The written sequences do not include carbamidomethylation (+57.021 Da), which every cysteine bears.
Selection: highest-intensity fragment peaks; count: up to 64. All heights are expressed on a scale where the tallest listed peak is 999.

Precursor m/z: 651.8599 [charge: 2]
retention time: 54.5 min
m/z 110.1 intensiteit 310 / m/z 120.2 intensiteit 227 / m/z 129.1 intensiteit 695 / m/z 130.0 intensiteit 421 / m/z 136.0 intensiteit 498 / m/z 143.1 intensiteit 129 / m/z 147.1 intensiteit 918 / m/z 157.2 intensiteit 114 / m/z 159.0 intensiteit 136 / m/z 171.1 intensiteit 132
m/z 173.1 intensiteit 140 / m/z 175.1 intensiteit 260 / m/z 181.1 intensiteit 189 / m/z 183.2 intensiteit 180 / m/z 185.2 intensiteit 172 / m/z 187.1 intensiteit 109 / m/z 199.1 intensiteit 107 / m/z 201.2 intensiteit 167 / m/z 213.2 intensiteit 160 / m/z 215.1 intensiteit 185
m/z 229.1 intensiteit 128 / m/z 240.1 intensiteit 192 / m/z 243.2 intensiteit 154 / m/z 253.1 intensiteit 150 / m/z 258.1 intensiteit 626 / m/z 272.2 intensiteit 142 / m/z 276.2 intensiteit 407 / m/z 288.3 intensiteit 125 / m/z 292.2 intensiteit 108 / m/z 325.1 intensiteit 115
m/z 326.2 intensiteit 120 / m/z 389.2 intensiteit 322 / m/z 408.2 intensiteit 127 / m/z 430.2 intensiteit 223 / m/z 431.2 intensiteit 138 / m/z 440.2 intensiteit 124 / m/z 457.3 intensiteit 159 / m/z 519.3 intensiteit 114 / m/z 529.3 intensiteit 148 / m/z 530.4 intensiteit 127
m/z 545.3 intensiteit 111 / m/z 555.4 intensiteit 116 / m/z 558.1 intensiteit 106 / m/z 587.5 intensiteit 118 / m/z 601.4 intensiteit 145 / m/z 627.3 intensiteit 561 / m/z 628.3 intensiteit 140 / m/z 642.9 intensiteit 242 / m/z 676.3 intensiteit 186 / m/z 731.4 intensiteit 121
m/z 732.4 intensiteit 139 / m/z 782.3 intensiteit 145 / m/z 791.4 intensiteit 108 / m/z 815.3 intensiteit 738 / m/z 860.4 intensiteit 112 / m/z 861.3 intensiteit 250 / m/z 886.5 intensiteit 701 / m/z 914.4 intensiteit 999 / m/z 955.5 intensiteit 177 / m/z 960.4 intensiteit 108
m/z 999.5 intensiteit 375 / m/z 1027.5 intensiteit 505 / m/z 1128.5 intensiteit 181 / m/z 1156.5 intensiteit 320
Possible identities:
* LRELDMGVLEK (very high, 99%)
Calculated monoisotopic mass: 1301.7013 Da | Precursor mass error: +3.0 ppm | Matched intensity: 46% | Precursor neutral mass: 1301.705 Da | Residues the ladder does not order: L1-L4
Marked peaks:
y1-H2O: 129.1
y1: 147.1
b2-NH3: 253.1
y2-H2O: 258.1
y2: 276.2
y3: 389.2
b7(2+): 408.2
y5: 545.3
b5: 627.3
b5 13C: 628.3
parent-H2O(2+): 642.9
y6: 676.3
y7: 791.4
b7: 815.3
b8: 914.4
b9: 1027.5
b10: 1156.5

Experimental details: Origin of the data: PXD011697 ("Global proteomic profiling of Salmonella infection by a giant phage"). This sample is of Salmonella phage SPN3US origin. The study asks whether mass spectrometry can characterise the proteome of the giant Salmonella phage SPN3US during liquid infection of Salmonella Typhimurium. Cultures were infected with phage or mock-infected with buffer and sampled at several time points after infection. Whole-cell proteins were separated by SDS-PAGE and each lane was cut into slices for LC-MS/MS. The sample: material: cells; medium: M9CA medium with glucose. Digest: trypsin. Spectra were acquired on Orbitrap Fusion Lumos. Fragments were measured at unit resolution, so match them within 0.5 m/z.